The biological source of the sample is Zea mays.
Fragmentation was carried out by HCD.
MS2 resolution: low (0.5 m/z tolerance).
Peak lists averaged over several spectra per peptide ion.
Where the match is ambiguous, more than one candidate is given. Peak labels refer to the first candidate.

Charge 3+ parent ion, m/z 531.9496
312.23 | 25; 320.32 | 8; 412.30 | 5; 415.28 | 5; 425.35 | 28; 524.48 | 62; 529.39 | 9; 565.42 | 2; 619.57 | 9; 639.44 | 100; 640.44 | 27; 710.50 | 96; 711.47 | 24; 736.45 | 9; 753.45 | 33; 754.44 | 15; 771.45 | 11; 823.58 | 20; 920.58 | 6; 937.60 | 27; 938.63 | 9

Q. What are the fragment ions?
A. y2 312.23, y3 425.35, y4 524.48, y5 639.44, y5++ 320.32, y6 710.50, y7 823.58, y7++ 412.30, y8 937.60, y11++ 619.57, b5 529.39, b7 771.45, y8-NH3 920.58, b7-H2O 753.45, y5 13C 640.44, y6 13C 711.47, b7-H2O 13C 754.44, y8 13C 938.63

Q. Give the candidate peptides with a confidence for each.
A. QEVTAQNLADVIHR
Confidence: 99%
Close rivals: none found

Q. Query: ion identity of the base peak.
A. The peak at m/z 639.44 is y5: the last 5 residues (DVIHR), charge 1+.

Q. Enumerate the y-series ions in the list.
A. y2, y3, y4, y5, y6, y7, y8 and y11.

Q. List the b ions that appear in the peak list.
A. b5 and b7.

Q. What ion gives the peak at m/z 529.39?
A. m/z 529.39, ion b5, the first 5 residues (QEVTA), charge 1+.